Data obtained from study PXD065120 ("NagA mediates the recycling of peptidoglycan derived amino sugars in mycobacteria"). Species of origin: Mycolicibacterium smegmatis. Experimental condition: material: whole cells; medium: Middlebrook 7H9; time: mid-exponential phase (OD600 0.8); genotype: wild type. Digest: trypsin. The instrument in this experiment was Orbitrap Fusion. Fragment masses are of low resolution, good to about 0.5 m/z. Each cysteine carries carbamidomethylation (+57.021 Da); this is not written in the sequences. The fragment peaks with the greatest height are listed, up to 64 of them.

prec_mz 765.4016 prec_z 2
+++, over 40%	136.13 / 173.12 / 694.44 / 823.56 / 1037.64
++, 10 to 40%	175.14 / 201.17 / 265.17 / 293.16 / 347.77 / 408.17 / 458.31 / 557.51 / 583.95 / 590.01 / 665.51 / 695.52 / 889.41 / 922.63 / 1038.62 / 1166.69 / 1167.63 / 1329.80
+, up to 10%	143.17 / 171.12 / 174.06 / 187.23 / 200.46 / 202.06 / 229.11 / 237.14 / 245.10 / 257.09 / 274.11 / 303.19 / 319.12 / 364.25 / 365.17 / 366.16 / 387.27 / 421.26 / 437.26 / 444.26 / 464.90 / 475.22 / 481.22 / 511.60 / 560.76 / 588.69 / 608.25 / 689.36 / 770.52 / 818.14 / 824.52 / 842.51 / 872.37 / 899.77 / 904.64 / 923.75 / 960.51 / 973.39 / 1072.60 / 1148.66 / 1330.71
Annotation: y1 +R at 175.14 | y2 +V at 274.11 | y3 +L at 387.27 | y4 +A at 458.31 | y5 +V at 557.51 | y6 +H at 694.44 | y6²⁺ at 347.77 | y7 +E at 823.56 | y8 +V at 922.63 | y9 +D at 1037.64 | y10 +E at 1166.69 | y10²⁺ at 583.95 | y11 +Y at 1329.80 | y11²⁺ at 665.51 | b2 +SI at 201.17 | b3 +Y at 364.25 | b5 +ED at 608.25 | b8 +VEH at 973.39 | b9 +V at 1072.60 | y8-H2O at 904.64 | y10-H2O at 1148.66 | b4-H2O at 475.22 | b6-H2O at 689.36 | a2 at 173.12 | imm. Y at 136.13 | y6 iso1 at 695.52 | y7 iso1 at 824.52 | y8 iso1 at 923.75 | y9 iso1 at 1038.62 | y10 iso1 at 1167.63 | y11 iso1 at 1330.71
ID: SIYEDVEHVALVR [0.99]
Molecular formula: C68H108N18O22
Precursor error: +0.1 ppm
Bond coverage: 11 of 12
Protein match: Riboflavin biosynthesis protein RibBA (ribAB, I7GAE8)
Position in protein: 231-243
Precursor neutral mass: 1528.789 Da
Stretches of unproven order: S1-I2